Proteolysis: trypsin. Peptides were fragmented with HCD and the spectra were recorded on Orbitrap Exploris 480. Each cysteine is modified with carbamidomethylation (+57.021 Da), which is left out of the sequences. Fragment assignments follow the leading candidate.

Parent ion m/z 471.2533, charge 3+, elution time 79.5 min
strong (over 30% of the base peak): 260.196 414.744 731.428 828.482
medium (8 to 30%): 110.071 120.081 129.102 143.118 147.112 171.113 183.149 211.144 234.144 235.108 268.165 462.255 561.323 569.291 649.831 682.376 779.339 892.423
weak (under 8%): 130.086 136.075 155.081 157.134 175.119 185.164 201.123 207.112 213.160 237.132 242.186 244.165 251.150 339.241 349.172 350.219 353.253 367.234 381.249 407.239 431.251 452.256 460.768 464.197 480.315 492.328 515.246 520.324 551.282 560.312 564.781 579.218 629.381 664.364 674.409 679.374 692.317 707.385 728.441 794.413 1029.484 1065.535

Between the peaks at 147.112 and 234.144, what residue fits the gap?
Taking the difference yields 87.032, in agreement with serine (S), residue mass 87.032.

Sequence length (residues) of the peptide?
The peptide has 13 residues.

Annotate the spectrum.
110.071 (immonium H), 129.102 (y1-H2O), 130.086 (y1-NH3), 143.118 (a2), 147.112 (y1), 171.113 (b2), 234.144 (y2), 349.172 (y3), 350.219 (int LVH), 407.239 (int GLVH), 464.197 (y4), 492.328 (a5), 515.246 (y9²⁺), 520.324 (b5), 564.781 (y10²⁺), 649.831 (y12²⁺), 779.339 (y7), 892.423 (y8), 1029.484 (y9)

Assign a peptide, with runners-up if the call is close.
LGLVHISIDDDSK
Confidence: 99%
Further peaks fit a co-eluting peptide: LPGLVSDLK (2+), giving 211.144 (b2), 260.196 (y2), 268.165 (b3), 381.249 (b4), 462.255 (y4), 480.315 (b5), 561.323 (y5), 674.409 (y6), 682.376 (b7), 731.428 (y7), 828.482 (y8)